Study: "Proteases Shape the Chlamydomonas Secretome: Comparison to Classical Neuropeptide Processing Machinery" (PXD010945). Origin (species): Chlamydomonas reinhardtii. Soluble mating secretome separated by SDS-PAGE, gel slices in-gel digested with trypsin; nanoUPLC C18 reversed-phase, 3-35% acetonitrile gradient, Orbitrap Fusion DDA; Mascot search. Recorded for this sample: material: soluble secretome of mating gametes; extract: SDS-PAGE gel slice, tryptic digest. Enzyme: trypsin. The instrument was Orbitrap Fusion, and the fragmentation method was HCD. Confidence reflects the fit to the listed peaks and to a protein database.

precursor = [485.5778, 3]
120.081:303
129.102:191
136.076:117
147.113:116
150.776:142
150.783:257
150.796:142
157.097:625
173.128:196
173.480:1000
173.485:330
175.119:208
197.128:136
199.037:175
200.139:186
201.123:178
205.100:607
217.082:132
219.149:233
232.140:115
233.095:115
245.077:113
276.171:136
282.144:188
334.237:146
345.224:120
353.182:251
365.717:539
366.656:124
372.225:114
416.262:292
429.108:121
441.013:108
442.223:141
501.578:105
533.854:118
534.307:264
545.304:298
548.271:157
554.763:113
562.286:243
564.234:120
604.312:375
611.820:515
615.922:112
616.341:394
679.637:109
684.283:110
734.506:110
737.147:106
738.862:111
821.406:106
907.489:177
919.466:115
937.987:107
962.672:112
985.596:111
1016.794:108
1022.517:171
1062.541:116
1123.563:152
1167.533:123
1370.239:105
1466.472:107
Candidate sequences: {"TMVTDEGDAIFKK": "90%"}
Molecular formula: C63H103N15O22S
Monoisotopic mass: 1453.7123 Da
Mass error: -0.5 ppm
Intensity explained: 20%
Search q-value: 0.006
From protein: S1 motif domain-containing protein (CHLRE_12g490000v5, A0A2K3D261)
Protein positions: 148-160
Organism: Chlamydomonas reinhardtii
Precursor neutral mass: 1453.712 Da
Order taken from the database: T1-M2, E6-K12
Fragment ions: 120.081 F immonium, 129.102 y1-H2O, 147.113 y1, 205.100 a2, 233.095 b2, 562.286 y10²⁺, 611.820 y11²⁺, 907.489 y8, 1022.517 y9, 1123.563 y10